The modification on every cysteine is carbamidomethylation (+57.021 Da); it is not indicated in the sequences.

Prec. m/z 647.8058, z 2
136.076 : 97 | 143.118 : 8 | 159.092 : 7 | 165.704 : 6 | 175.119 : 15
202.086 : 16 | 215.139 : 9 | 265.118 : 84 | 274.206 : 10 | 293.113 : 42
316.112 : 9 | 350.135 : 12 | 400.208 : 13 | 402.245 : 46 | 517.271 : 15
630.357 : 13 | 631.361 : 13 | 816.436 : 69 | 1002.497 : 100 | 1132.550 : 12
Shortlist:
1) YEGEWLDNLR (confidence 0.99)
Formula: C58H83N15O19; Monoisotopic mass: 1293.5990 Da; Precursor error: -1.5 ppm; Intensity explained: 87%; Bond coverage: 7 of 9; From protein: Junctophilin-2 (Jph2, Q9ET78); Position in protein: 308-317; Species: Mus musculus; Order not fixed by the main ion series: Y1-E2, N8-L9
Peak assignments:
- 1002.497: y(8)
- 136.076: immonium Y
- 265.118: a(2)
- 816.436: y(6)
- 402.245: y(3)
- 293.113: b(2)
- 175.119: y(1)
- 517.271: y(4)
- 630.357: y(5)
- 400.208: y(6)-NH3 2+
- 350.135: b(3)
- 316.112: EGE internal
- 159.092: immonium W

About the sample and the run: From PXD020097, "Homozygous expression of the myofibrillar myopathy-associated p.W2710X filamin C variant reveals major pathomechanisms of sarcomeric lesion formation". Taxonomy: Mus musculus. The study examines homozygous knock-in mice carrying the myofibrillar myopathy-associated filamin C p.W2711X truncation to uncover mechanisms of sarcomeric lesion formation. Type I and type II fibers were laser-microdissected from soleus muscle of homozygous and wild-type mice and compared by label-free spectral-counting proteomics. The sample: material: soleus muscle fiber sarcoplasm, laser-microdissected; extract: tryptic digest. The proteins were cleaved with trypsin. MS instrument: Q Exactive.